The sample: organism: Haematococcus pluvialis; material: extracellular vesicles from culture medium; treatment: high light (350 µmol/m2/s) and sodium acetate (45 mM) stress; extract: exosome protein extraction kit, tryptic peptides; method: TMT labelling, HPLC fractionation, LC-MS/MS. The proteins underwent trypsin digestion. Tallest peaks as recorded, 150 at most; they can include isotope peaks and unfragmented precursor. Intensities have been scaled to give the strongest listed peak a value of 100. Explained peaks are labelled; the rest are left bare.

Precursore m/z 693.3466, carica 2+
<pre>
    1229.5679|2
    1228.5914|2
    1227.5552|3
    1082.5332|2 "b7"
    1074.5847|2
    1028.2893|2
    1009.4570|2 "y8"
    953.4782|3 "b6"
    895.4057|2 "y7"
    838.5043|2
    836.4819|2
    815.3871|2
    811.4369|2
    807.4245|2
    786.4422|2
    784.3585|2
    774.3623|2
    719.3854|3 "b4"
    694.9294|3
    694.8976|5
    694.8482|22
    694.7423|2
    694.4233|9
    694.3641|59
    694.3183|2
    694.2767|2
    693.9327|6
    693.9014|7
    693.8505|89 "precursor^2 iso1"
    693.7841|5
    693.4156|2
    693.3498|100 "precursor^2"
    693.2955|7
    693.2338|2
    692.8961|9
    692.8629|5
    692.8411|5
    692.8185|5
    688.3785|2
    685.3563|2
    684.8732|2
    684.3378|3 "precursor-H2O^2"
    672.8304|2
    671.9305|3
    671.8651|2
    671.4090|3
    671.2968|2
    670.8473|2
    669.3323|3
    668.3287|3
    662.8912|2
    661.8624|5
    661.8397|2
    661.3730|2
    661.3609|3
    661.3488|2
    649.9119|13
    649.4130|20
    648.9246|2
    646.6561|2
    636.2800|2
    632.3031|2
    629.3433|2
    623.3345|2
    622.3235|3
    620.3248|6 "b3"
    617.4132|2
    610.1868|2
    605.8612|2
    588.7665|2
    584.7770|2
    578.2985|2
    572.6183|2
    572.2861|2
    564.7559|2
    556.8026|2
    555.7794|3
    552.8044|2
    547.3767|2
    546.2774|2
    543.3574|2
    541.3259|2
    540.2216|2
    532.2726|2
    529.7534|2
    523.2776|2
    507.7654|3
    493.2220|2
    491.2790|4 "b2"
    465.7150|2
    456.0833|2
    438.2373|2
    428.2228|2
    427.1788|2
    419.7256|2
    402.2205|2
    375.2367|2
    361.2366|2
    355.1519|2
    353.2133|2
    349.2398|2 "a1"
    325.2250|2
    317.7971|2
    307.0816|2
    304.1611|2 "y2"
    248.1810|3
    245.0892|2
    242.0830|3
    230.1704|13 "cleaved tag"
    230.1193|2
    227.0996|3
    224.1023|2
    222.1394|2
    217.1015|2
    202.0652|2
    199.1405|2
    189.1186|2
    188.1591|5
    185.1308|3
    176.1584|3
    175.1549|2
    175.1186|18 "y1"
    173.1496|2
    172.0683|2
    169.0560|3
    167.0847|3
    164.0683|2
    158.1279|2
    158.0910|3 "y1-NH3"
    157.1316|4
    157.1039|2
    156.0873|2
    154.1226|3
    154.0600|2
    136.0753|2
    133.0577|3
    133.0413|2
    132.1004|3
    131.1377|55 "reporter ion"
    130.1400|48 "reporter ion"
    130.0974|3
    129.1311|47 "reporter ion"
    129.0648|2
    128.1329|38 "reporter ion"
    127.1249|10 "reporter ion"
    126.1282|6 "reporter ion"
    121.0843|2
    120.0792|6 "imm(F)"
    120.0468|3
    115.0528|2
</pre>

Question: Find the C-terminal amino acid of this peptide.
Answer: Arginine, symbol R.

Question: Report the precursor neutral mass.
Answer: 1384.679 Da, the result of (m/z minus 1.00728) times 2.

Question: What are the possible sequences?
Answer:
1. [+229.1629]-FNEVSFEER [0.98]